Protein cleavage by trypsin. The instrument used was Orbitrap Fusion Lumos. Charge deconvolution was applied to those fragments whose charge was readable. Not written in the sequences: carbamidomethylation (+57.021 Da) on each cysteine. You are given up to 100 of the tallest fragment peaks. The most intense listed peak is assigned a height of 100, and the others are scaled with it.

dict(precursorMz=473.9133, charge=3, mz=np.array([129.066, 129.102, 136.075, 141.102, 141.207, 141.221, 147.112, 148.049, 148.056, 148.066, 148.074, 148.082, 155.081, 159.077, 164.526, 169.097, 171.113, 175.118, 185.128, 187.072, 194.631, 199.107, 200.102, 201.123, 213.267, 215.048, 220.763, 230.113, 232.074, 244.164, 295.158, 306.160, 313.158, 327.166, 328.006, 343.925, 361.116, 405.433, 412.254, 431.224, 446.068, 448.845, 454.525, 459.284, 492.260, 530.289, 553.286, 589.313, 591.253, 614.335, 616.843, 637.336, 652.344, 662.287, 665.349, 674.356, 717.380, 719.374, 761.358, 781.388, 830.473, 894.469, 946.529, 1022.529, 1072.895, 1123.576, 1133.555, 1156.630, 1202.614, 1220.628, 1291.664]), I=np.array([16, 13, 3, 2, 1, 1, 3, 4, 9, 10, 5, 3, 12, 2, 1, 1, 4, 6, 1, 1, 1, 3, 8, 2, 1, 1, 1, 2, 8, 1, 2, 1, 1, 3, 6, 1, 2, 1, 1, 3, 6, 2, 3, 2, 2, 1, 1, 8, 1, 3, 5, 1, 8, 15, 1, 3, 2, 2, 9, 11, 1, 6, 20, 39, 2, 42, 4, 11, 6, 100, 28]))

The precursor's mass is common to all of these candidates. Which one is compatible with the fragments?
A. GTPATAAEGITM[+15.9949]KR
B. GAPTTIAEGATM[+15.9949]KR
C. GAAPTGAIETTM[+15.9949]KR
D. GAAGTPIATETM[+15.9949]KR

It is C, GAAPTGAIETTM[+15.9949]KR.

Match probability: 99%
Peak identities:
b(2): 129.07
AP-CO internal: 141.10
TG internal: 159.08
AP internal: 169.10
PT-CO internal: 171.11
y(1): 175.12
AI internal: 185.13
PT internal: 199.11
b(3): 200.10
TGA internal: 230.11
APTG internal: 327.17
y(12)+++: 431.22
y(10)-H2O++: 553.29
y(12)-H2O++: 637.34
y(5): 652.34
y(6): 781.39
y(7)-CH4SO: 830.47
y(7): 894.47
y(9): 1022.53
y(10): 1123.58
y(11)-CH4SO: 1156.63
y(11)-H2O: 1202.61
y(11): 1220.63
y(12): 1291.66